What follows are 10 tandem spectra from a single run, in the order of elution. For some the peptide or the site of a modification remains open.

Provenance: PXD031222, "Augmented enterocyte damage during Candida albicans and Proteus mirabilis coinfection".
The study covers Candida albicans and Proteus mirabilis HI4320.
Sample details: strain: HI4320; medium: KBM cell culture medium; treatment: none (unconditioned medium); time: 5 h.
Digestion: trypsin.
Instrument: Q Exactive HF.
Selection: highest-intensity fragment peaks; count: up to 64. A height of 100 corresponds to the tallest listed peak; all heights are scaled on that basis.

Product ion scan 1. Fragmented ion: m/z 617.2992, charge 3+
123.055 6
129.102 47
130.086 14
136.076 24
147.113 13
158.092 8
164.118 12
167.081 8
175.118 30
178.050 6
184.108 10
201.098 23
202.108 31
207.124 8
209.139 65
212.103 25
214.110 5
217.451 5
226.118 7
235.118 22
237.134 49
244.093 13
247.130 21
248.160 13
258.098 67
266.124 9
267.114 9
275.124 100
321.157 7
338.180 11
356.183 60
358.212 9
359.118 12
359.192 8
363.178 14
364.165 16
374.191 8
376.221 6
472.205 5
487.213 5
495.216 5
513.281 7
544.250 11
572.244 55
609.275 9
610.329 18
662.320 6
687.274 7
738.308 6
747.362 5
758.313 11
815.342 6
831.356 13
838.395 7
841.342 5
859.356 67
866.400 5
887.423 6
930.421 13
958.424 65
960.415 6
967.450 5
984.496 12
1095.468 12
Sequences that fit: {"KNEDLEHPNYPHQTK": "probable"}
Assigned peaks: 147.113 y1 | 248.160 y2 | 376.221 y3 | 513.281 y4 | 610.329 y5 | 887.423 y7 | 984.496 y8 | 487.213 b4 | 866.400 b7 | 129.102 y1-H2O | 130.086 y1-NH3 | 358.212 y3-H2O | 359.192 y3-NH3 | 967.450 y8-NH3 | 226.118 b2-NH3 | 136.076 imm. Y

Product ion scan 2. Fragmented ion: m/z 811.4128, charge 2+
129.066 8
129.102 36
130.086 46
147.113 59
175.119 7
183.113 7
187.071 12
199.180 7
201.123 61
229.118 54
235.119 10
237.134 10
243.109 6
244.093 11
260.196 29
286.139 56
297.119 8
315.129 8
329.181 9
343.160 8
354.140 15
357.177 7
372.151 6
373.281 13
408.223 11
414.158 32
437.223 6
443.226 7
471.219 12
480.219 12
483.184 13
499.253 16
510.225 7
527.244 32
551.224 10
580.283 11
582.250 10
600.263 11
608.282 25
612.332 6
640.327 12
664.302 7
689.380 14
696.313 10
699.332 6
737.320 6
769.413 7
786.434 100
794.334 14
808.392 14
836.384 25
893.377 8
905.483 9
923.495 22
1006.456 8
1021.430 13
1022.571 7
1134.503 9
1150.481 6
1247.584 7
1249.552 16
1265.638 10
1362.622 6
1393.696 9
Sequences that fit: {"VEGAGGEVHPSNDLIK": "secure"}
Assigned peaks: 147.113 y1 | 260.196 y2 | 373.281 y3 | 689.380 y6 | 786.434 y7 | 923.495 y8 | 1022.571 y9 | 1265.638 y12 | 1393.696 y14 | 229.118 b2 | 286.139 b3 | 357.177 b4 | 471.219 b6 | 600.263 b7 | 699.332 b8 | 836.384 b9 | 1134.503 b12 | 1249.552 b13 | 1362.622 b14 | 129.102 y1-H2O | 130.086 y1-NH3 | 769.413 y7-NH3 | 905.483 y8-H2O | 582.250 b7-H2O | 201.123 a2 | 329.181 a4 | 443.226 a6 | 808.392 a9 | 129.066 int. GA | 187.071 int. EG | 235.119 int. HP | 237.134 int. VH | 243.109 int. GAGG | 244.093 int. GGE | 315.129 int. EGAG | 343.160 int. NDL | 414.158 int. PSND | 527.244 int. PSNDL | 640.327 int. PSNDLI

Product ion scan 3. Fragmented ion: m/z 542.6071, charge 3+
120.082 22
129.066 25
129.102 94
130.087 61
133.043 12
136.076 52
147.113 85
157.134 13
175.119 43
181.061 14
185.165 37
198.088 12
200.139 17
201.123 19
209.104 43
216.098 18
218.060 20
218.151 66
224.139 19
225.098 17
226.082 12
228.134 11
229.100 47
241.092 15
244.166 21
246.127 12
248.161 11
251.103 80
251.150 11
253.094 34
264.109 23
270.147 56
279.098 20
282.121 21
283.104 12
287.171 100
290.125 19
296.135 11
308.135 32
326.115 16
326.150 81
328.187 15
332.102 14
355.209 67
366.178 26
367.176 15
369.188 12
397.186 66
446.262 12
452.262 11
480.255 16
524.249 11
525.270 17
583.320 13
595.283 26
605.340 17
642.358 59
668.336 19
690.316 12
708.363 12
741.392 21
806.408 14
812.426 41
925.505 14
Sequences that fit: {"GAQNGC[Carbamidomethyl]IIAGTHLDAK": "secure"}
Assigned peaks: 147.113 y1 | 218.151 y2 | 446.262 y4 | 583.320 y5 | 741.392 y7 | 812.426 y8 | 925.505 y9 | 129.066 b2 | 129.102 y1-H2O | 130.087 y1-NH3 | 200.139 y2-H2O | 201.123 y2-NH3 | 133.043 imm. C(cam)

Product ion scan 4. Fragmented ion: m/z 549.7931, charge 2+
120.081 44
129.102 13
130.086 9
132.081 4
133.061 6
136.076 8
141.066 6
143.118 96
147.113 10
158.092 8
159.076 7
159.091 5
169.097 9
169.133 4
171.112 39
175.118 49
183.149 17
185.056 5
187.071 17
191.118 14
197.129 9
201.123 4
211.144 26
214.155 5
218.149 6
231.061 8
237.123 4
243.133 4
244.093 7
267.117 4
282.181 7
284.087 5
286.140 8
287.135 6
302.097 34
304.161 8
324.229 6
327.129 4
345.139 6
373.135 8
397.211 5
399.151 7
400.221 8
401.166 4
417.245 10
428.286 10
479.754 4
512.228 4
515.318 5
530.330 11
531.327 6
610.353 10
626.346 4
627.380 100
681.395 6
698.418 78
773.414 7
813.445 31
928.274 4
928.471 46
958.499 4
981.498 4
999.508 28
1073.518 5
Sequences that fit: {"VADDAPLIER": "secure"}
Assigned peaks: 175.118 y1 | 304.161 y2 | 417.245 y3 | 530.330 y4 | 627.380 y5 | 698.418 y6 | 813.445 y7 | 928.471 y8 | 999.508 y9 | 171.112 b2 | 286.140 b3 | 401.166 b4 | 158.092 y1-NH3 | 287.135 y2-NH3 | 400.221 y3-NH3 | 610.353 y5-NH3 | 681.395 y6-NH3 | 981.498 y9-H2O | 143.118 a2 | 159.076 int. AD-CO | 169.097 int. AP | 183.149 int. PL-CO | 187.071 int. AD | 211.144 int. PL | 231.061 int. DD | 243.133 int. IE | 282.181 int. APL | 302.097 int. ADD | 324.229 int. PLI | 373.135 int. ADDA | 399.151 int. DDAP

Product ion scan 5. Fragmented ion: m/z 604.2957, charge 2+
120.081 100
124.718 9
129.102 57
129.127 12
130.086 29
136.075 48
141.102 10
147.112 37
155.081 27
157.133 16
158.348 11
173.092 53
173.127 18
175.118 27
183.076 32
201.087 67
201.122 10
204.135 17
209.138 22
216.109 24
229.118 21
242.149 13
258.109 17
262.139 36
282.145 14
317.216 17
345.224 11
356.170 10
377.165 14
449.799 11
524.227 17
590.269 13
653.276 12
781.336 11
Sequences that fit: {"EALLQEFDDK": "secure"}
Assigned peaks: 147.112 y1 | 262.139 y2 | 377.165 y3 | 524.227 y4 | 653.276 y5 | 781.336 y6 | 201.087 b2 | 129.102 y1-H2O | 130.086 y1-NH3 | 183.076 b2-H2O | 173.092 a2 | 242.149 int. LQ | 258.109 int. QE | 120.081 imm. F

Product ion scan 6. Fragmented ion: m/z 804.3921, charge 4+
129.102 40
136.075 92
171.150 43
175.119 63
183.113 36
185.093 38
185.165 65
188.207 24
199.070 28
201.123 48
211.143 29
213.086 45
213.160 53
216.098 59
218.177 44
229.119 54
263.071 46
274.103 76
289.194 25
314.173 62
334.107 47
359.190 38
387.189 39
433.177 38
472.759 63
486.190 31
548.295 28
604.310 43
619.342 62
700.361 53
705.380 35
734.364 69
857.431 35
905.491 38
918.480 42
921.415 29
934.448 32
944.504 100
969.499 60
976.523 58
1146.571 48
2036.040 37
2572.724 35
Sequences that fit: {"IDPNGENDRYPLQSQEIVSDPLDAHVHR": "probable"}
Assigned peaks: 175.119 y1 | 548.295 y4 | 619.342 y5 | 734.364 y6 | 944.504 y8 | 472.759 y8 2+ | 1146.571 y10 | 229.119 b2 | 201.123 a2 | 136.075 imm. Y

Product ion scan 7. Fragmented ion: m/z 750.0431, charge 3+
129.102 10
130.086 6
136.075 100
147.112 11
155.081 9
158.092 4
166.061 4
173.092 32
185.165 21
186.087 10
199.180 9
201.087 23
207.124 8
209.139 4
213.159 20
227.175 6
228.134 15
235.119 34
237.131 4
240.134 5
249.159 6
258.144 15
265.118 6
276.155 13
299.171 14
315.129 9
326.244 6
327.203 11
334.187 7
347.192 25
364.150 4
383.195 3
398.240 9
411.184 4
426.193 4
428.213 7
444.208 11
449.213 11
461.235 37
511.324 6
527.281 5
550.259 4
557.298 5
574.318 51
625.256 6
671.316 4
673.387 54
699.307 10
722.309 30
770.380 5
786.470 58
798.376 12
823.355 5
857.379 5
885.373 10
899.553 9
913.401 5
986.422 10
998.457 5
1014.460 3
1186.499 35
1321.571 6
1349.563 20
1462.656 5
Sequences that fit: {"AEYTPHVDTGDYIIVLNAEK": "secure"}
Assigned peaks: 147.112 y1 | 276.155 y2 | 347.192 y3 | 461.235 y4 | 574.318 y5 | 673.387 y6 | 786.470 y7 | 899.553 y8 | 201.087 b2 | 364.150 b3 | 699.307 b6 | 798.376 b7 | 913.401 b8 | 1014.460 b9 | 1186.499 b11 | 1349.563 b12 | 1462.656 b13 | 129.102 y1-H2O | 130.086 y1-NH3 | 258.144 y2-H2O | 444.208 y4-NH3 | 173.092 a2 | 671.316 a6 | 770.380 a7 | 1321.571 a12 | 158.092 int. NA-CO | 185.165 int. IV-CO | 186.087 int. NA | 199.180 int. II-CO | 207.124 int. PH-CO | 213.159 int. IV | 227.175 int. II | 228.134 int. LN | 235.119 int. PH | 265.118 int. YT | 299.171 int. LNA | 315.129 int. NAE | 326.244 int. IIV | 327.203 int. VLN | 334.187 int. PHV | 398.240 int. VLNA | 428.213 int. LNAE | 449.213 int. PHVD | 550.259 int. PHVDT | 136.075 imm. Y

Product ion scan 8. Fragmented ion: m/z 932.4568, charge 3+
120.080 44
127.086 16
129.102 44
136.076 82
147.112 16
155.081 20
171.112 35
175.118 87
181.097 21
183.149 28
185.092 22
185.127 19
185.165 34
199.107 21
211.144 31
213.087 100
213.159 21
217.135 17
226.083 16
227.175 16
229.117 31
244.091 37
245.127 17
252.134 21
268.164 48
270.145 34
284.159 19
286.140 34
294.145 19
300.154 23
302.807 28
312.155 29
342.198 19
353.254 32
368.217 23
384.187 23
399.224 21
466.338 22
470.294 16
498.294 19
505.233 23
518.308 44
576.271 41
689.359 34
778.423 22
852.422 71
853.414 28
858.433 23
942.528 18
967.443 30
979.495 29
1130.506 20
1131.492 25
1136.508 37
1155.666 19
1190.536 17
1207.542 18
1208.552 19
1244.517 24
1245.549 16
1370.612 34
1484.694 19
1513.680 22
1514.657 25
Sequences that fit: {"LVEGVSC[Carbamidomethyl]ILPDVPTANYDYIATNDR": "secure"}
Assigned peaks: 175.118 y1 | 505.233 y4 | 576.271 y5 | 689.359 y6 | 852.422 y7 | 967.443 y8 | 1130.506 y9 | 1513.680 y13 | 213.159 b2 | 342.198 b3 | 399.224 b4 | 498.294 b5 | 858.433 b8 | 185.165 a2 | 470.294 a5 | 252.134 int. PTA-H2O | 270.145 int. PTA | 286.140 int. VEG | 312.155 int. PDV | 384.187 int. PTAN | 136.076 imm. Y

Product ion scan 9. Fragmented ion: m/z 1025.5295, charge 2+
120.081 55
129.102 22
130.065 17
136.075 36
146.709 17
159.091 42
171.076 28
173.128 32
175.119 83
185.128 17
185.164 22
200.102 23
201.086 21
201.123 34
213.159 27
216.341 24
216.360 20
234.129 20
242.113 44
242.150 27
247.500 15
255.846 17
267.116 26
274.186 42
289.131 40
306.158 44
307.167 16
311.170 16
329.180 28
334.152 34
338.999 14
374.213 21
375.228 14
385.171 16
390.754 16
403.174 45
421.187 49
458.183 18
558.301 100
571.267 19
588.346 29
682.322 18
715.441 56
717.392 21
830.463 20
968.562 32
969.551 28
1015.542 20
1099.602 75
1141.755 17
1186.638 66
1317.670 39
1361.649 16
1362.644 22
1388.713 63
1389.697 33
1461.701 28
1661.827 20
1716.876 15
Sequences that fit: {"WFSLQAMSPATDVLQTVR": "secure"}
Assigned peaks: 175.119 y1 | 274.186 y2 | 375.228 y3 | 715.441 y6 | 830.463 y7 | 1099.602 y10 | 1186.638 y11 | 1317.670 y12 | 1388.713 y13 | 1716.876 y16 | 334.152 b2 | 421.187 b3 | 403.174 b3-H2O | 306.158 a2 | 173.128 int. SL-CO | 185.164 int. VL-CO | 200.102 int. QA | 201.123 int. SL | 213.159 int. VL | 242.150 int. LQ | 311.170 int. SLQ-H2O | 329.180 int. SLQ | 385.171 int. PATD | 120.081 imm. F | 159.091 imm. W

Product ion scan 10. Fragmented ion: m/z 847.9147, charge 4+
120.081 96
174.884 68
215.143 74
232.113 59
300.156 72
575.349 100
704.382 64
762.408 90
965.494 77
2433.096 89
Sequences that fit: {"NAQGELEIQVGDEIDVALDAVEDGFGETVLSR": "uncertain"}
Assigned peaks: 575.349 y5 | 704.382 y6 | 965.494 y9 | 300.156 int. GEL | 120.081 imm. F